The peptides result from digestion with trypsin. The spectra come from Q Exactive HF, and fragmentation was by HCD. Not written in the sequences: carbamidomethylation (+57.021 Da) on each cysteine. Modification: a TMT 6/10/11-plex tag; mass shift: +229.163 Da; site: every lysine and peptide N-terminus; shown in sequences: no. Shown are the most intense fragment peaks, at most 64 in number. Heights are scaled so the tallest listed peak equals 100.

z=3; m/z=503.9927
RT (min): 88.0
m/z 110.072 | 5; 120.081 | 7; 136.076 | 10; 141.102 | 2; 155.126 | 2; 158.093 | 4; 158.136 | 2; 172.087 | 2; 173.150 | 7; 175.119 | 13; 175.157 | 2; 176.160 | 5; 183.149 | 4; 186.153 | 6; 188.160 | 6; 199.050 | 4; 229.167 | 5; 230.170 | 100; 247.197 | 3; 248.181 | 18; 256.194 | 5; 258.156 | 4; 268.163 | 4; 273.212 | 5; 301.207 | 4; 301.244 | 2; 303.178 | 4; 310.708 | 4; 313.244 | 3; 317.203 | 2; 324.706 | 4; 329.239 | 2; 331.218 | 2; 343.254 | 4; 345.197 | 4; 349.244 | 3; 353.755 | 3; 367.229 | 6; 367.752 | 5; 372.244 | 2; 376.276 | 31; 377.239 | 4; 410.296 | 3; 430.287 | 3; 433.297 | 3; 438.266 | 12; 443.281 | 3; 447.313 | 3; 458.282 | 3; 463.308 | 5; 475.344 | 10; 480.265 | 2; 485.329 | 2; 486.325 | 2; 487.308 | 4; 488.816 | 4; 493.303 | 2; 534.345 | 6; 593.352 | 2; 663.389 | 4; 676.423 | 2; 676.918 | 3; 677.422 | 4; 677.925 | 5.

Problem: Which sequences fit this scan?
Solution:
* FKIEASK (prob. 0.99)

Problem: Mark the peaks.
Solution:
imm F: 120.081
intact tag: 230.170
a1: 349.244
b2²⁺: 367.752
y1: 376.276
b1: 377.239
y2: 463.308
b4²⁺: 488.816
y3: 534.345
y4: 663.389

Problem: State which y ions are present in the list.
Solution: y1, y2, y3 and y4.